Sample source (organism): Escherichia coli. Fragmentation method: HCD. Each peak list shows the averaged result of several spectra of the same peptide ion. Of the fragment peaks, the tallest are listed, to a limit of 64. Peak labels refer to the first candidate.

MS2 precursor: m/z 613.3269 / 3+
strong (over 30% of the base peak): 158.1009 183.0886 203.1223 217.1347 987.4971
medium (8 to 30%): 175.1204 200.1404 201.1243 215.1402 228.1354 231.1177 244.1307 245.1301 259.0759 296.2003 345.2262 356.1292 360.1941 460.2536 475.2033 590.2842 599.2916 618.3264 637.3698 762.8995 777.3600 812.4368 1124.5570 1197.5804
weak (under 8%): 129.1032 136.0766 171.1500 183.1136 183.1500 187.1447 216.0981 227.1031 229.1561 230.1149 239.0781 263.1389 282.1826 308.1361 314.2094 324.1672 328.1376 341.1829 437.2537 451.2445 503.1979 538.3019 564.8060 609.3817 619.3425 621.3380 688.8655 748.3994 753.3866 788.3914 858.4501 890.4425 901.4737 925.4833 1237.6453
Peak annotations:
m/z 175.1204: y1
m/z 345.2262: y3
m/z 460.2536: y4
m/z 777.3600: y7
m/z 890.4425: y8
m/z 987.4971: y9
m/z 1124.5570: y10
m/z 1237.6453: y11
m/z 282.1826: PIA internal
m/z 296.2003: VTL-H2O internal
m/z 314.2094: VTL internal
Proposed peptide: (+57.02)-MVVTLIHPIAMDDGLR, probability 0.50 / M(+57.02)VVTLIHPIAMDDGLR, probability 0.40 / MVVTLIH(+57.02)PIAMDDGLR, probability 0.05
Localization is not certain.